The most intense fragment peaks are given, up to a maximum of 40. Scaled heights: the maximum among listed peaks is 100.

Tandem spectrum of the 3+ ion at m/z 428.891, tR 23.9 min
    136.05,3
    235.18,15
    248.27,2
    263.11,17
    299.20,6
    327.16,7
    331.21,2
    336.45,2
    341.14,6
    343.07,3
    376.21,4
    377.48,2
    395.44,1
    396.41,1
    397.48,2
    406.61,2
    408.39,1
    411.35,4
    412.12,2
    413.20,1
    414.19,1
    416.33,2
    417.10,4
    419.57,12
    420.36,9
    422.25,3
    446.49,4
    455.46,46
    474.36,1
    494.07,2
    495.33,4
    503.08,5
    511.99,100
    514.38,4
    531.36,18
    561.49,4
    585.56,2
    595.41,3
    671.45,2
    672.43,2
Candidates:
1. YVIPSTEPHNK, 99%
Mods: none
Molecular formula: C58H89N15O18
Matched intensity: 61%
Bonds covered: 5 of 10
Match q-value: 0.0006
Ions assigned:
495.33,y4
406.61,y7^2+
455.46,y8^2+
511.99,y9^2+
263.11,b2
376.21,b3
331.21,b6^2+
235.18,a2

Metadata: Species of origin: Magallana gigas. The sample: material: gill mitochondria. Digest: trypsin. Tandem mass spectra were obtained by CID. The fragment scans are low resolution (about ±0.5 m/z).